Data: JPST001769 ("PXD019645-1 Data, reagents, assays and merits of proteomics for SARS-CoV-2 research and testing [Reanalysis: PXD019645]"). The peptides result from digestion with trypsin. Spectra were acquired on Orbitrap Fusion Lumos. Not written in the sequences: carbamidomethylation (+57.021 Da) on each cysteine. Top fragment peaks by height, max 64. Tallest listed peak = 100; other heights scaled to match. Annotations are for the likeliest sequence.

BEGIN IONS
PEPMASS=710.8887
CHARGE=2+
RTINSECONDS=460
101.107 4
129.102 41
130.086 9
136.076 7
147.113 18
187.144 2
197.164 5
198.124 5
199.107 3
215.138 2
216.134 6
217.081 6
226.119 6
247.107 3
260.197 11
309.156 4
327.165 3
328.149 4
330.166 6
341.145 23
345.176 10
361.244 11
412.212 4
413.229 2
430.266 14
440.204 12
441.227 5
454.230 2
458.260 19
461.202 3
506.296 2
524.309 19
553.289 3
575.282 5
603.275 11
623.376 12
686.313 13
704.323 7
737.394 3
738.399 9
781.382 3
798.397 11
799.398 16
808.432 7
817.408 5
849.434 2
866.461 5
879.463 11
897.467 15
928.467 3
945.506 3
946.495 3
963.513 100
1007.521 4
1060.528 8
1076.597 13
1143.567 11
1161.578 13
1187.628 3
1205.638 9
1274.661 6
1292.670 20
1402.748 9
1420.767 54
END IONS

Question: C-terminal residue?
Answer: Residue: lysine (K).

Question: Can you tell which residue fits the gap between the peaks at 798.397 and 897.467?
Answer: The gap is 99.070, which matches valine (V), residue mass 99.068.

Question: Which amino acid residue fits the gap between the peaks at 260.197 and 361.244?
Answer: The distance between the peaks is 101.047, which fits the residue mass of threonine (T), 101.048.

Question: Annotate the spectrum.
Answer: y1 +K at 147.11 | y2 +I at 260.20 | y3 +T at 361.24 | y4 +Y at 524.31 | y5 +V at 623.38 | y6 +D at 738.40 | y7 +Q at 866.46 | y8 +P at 963.51 | y9 +L at 1076.60 | y10 +E at 1205.64 | y11 +S at 1292.67 | b2 +KS at 216.13 | b3 +E at 345.18 | b4 +L at 458.26 | b7 +PQD at 798.40 | b8 +V at 897.47 | b9 +Y at 1060.53 | b10 +T at 1161.58 | b11 +I at 1274.66 | y1-H2O at 129.10 | y1-NH3 at 130.09 | y4-H2O at 506.30 | y7-NH3 at 849.43 | y8-H2O at 945.51 | y8-NH3 at 946.50 | y10-H2O at 1187.63 | b2-H2O at 198.12 | b2-NH3 at 199.11 | b3-H2O at 327.17 | b3-NH3 at 328.15 | b8-H2O at 879.46 | b10-H2O at 1143.57 | a1 at 101.11 | a4 at 430.27 | precursor at 1420.77 | internal TI-CO at 187.14 | internal TI at 215.14 | internal SE at 217.08 | internal PQ at 226.12 | internal SEL at 330.17 | internal PQD at 341.15 | internal LPQD at 454.23 | internal PQDVY at 603.28 | internal PQDVYT at 704.32 | imm Y at 136.08

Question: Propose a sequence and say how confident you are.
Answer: KSELPQDVYTIK, very high

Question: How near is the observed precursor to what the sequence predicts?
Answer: Theoretical m/z = 710.8877, thus error = +1.3 ppm.

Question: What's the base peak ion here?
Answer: You are looking at y8 at m/z 963.513, which corresponds to the last 8 residues (PQDVYTIK), charge 1+.